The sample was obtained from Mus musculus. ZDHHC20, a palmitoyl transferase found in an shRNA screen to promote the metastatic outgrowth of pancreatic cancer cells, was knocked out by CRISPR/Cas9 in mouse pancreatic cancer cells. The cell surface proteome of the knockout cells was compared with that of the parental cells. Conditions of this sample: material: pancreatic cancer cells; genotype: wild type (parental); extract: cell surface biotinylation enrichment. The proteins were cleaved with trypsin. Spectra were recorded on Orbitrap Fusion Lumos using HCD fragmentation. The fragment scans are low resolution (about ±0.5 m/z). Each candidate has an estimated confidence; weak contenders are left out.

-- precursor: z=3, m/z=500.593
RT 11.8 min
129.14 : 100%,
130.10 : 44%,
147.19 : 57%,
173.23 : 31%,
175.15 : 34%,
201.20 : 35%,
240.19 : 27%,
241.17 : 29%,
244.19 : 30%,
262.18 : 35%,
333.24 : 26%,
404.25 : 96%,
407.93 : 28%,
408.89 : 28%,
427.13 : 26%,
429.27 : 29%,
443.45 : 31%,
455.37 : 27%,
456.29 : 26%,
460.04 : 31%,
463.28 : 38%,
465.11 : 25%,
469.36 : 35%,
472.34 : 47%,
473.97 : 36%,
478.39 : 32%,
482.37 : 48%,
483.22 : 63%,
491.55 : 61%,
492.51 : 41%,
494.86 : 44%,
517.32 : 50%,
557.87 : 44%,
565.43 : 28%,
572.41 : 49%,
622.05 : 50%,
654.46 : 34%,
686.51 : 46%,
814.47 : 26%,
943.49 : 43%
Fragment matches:
mz,ion
175.15,y1 +R
654.46,y5
517.32,y4 or b4
494.86,prec-H2O^3
Match: MKQEEEAHKLTR
Conf.: leaning, 70%
Alternative assignments: none in contention
Measured neutral mass: 1498.757 Da